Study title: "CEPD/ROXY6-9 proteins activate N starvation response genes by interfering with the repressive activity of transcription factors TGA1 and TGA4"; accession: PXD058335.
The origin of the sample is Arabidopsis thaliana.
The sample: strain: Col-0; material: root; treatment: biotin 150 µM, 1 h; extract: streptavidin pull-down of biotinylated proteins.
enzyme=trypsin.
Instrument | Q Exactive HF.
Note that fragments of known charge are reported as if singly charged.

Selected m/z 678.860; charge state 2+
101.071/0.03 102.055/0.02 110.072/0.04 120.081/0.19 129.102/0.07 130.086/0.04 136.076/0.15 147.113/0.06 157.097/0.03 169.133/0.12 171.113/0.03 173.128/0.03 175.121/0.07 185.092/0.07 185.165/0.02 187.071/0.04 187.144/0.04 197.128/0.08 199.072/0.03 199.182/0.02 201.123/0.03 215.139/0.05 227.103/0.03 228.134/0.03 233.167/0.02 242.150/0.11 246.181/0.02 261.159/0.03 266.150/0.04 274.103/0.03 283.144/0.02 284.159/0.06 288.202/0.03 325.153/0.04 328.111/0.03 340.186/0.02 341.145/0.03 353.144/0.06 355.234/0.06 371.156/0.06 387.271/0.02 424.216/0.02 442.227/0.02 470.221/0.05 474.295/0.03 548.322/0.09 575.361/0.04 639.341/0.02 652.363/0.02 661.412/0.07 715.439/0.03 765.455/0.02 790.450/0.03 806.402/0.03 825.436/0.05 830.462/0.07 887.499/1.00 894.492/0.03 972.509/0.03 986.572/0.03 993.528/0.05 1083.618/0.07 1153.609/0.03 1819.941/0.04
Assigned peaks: y1 +R 175.121, y2 +L 288.202, y4 +PY 548.322, y5 +L 661.412, y6 +E 790.450, y7 +P 887.499, y8 +V 986.572, y9 +P 1083.618, b2 +AD 187.071, b3 +S 274.103, b4 +P 371.156, b5 +V 470.221, y10-17 1153.609, b4-18 353.144, a5 442.227, SP-28 internal 157.097, PV-28 internal 169.133, SP internal 185.092, PV internal 197.128, PE internal 227.103, SPV-18 internal 266.150, SPV internal 284.159, PEL internal 340.186, Imm-E 102.055, Imm-Y 136.076
Best hit: ADSPVPELPYLR
Confidence: very strong, 99%
Could also be: -
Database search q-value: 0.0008